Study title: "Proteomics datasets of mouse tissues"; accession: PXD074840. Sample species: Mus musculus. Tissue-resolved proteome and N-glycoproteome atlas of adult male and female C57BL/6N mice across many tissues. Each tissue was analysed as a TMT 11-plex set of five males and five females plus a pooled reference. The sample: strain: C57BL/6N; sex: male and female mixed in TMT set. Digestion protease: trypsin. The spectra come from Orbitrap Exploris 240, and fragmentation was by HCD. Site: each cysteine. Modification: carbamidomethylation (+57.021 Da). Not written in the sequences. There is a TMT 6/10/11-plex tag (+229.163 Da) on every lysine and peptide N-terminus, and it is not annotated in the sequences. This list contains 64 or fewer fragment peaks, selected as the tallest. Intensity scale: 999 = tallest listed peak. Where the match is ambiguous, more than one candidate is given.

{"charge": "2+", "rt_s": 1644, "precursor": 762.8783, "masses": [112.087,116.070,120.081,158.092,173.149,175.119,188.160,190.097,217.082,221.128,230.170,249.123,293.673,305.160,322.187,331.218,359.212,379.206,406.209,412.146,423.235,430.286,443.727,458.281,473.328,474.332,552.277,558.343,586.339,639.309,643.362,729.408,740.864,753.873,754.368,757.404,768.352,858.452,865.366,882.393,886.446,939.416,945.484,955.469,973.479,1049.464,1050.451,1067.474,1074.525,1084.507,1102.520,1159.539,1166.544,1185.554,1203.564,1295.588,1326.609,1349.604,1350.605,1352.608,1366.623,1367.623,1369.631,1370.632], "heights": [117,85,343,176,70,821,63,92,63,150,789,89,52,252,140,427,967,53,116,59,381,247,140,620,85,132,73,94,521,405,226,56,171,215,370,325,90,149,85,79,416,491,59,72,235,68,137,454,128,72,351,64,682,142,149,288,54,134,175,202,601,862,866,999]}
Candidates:
1) EVQGNESETFR (99%)
Calculated mass: 1523.7419 Da
Intensity explained: 69%
Measured neutral mass: 1523.742 Da
Residues whose order the peaks leave open: none
Annotation: 112.09 R-17 immonium, 120.08 F immonium, 158.09 y1-17, 175.12 y1, 217.08 int ES, 221.13 int TF-28, 230.17 whole tag, 249.12 int TF, 305.16 y2-17, 322.19 y2, 331.22 a1, 359.21 b1, 406.21 y3-17, 423.24 y3, 430.29 a2, 458.28 b2, 552.28 y4, 558.34 a3, 586.34 b3, 639.31 y5, 643.36 b4, 729.41 a5, 753.87 prec-18^2, 754.37 prec-17^2, 757.40 b5, 768.35 y6, 858.45 a6, 865.37 y7-17, 882.39 y7, 886.45 b6, 939.42 y8, 945.48 a7, 955.47 b7-18, 973.48 b7, 1049.46 y9-18, 1050.45 y9-17, 1067.47 y9, 1074.53 a8, 1084.51 b8-18, 1102.52 b8, 1166.54 y10, 1185.55 b9-18, 1203.56 b9